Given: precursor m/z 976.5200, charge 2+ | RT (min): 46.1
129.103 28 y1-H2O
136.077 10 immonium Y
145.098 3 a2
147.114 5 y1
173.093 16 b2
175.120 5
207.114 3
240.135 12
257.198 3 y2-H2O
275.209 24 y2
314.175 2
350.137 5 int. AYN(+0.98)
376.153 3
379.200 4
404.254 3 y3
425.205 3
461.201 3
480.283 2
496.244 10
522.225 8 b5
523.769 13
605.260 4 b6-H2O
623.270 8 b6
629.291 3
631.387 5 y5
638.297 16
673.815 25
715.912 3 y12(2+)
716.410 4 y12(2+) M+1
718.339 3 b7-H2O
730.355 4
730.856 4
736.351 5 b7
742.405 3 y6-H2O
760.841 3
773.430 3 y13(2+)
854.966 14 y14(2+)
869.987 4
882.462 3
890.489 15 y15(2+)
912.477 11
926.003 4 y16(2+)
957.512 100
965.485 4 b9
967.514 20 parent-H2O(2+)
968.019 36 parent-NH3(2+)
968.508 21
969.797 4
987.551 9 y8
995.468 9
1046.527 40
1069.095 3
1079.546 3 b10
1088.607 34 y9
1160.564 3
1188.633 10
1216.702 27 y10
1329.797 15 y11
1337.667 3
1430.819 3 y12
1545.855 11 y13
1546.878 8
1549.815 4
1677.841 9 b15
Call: TAAYN(+0.98)TLKTNLENLEKK
Confidence: near certain
Modified residues: deamidation on N5; Molecular formula: C85H142N22O30; Monoisotopic mass: 1951.0262 Da; Bonds covered: 14 of 16; Taxon: Homo sapiens; Stretches of unproven order: L11-E12, N13-L14

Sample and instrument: The sample under study is from Homo sapiens. Protease for the digest: trypsin. Precursors were fragmented using HCD.